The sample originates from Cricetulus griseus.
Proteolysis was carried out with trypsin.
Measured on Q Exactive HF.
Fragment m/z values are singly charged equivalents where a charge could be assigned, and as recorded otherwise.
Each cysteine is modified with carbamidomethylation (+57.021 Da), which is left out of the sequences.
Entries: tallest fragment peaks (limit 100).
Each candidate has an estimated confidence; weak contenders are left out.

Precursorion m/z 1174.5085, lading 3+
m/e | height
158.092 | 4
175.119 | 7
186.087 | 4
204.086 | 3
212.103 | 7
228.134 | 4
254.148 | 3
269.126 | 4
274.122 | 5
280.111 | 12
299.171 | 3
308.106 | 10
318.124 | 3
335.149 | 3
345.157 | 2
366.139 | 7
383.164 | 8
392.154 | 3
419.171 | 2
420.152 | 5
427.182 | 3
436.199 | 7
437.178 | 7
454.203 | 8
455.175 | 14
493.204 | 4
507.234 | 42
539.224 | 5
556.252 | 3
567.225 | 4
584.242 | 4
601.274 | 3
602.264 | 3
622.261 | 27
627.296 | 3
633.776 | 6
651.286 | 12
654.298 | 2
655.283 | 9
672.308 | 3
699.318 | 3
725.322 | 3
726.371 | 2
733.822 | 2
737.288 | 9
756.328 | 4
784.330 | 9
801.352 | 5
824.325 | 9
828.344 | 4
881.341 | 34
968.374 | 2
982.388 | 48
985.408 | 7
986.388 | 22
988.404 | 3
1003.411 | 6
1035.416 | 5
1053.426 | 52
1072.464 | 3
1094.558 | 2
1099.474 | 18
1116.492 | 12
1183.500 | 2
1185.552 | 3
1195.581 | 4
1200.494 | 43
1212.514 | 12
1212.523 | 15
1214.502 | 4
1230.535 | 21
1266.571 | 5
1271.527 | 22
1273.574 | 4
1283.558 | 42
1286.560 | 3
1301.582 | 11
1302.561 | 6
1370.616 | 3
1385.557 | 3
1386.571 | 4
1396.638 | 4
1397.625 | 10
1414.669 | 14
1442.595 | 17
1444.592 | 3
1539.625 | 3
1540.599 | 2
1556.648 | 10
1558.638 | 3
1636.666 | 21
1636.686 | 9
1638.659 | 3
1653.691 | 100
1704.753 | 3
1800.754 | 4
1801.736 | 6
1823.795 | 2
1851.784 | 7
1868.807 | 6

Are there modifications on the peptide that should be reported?
None.

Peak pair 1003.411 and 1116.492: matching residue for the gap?
Observed difference: 113.081. Matching residue: leucine or isoleucine (L/I). Residue mass: 113.084.

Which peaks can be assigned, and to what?
175.12,y1 +R
335.15,y2 +C
436.20,y3 +T
507.23,y4 +A
622.26,y5 +D
737.29,y6 +D
824.33,y7 +S
881.34,y8 +G
982.39,y9 +T
1053.43,y10 +A
1200.49,y11 +F
1271.53,y12 +A
1442.60,y14 +GN
1556.65,y15 +N
1653.69,y16 +P
1800.75,y17 +F
672.31,b6
801.35,b7 +E
1003.41,b9 +SD
1116.49,b10 +I
1230.54,b11 +N
1301.58,b12 +A
651.29,b12++
1414.67,b13 +I
158.09,y1-NH3
318.12,y2-NH3
419.17,y3-NH3
1035.42,y10-H2O
1539.63,y15-NH3
1636.67,y16-NH3
212.10,b2-H2O
654.30,b6-H2O
655.28,b6-NH3
784.33,b7-NH3
985.41,b9-H2O
986.39,b9-NH3
493.20,b9-H2O++
1099.47,b10-NH3
1212.52,b11-H2O
1283.56,b12-H2O
1396.64,b13-H2O
1397.63,b13-NH3
699.32,b13-NH3++
1851.78,b16-NH3
1273.57,a12
186.09,int. NA
228.13,int. IN
269.13,int. PNG
274.12,int. IC
280.11,int. CF-CO
299.17,int. INA
308.11,int. CF
345.16,int. AIC
454.20,int. PNGNA
455.18,int. CFF
601.27,int. PNGNAF

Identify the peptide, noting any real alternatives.
QTFTGHESDINAICFFPNGNAFATGSDDATCR (confident)

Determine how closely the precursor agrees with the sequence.
theoretical_mz=1174.5089; error=-0.3 ppm.